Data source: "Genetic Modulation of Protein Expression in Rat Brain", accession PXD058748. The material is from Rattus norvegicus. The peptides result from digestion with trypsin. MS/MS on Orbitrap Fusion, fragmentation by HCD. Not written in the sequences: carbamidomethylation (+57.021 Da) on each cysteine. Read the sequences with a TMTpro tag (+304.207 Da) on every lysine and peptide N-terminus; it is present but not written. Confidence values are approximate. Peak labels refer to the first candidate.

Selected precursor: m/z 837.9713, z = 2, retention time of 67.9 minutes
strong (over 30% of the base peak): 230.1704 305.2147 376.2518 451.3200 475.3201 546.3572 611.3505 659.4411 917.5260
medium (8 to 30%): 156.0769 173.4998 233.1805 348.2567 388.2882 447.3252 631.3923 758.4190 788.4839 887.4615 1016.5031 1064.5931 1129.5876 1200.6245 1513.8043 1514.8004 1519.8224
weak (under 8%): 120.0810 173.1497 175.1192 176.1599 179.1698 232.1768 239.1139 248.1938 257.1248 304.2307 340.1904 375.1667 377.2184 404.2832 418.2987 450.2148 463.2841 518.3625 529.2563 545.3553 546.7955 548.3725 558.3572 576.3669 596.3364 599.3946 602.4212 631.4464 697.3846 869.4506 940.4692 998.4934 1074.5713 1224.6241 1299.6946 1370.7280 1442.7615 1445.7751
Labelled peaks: 451.3200 = y1, 611.3505 = y2, 758.4190 = y3, 887.4615 = y4, 1016.5031 = y5, 1129.5876 = y6, 1200.6245 = y7, 1299.6946 = y8, 376.2518 = b1, 475.3201 = b2, 546.3572 = b3, 659.4411 = b4, 788.4839 = b5, 917.5260 = b6, 1064.5931 = b7, 1224.6241 = b8, 869.4506 = y4-H2O, 998.4934 = y5-H2O, 348.2567 = a1, 447.3252 = a2, 518.3625 = a3, 631.4464 = a4, 120.0810 = imm(F), 305.2147 = whole tag
Putative IDs:
1. AVAIEEFCK - 0.99
Elemental formula: C63[13C]14H125N13[15N]4O21S
Calculated mass: 1673.9308 Da
Error: -1.6 ppm
Share of listed intensity explained: 69%
Bonds covered: 8 of 8
Source protein: Palmitoyl-protein thioesterase ABHD10, mitochondrial (Abhd10, Q5I0K5)
Neutral mass: 1673.928 Da
Residues whose order the peaks leave open: none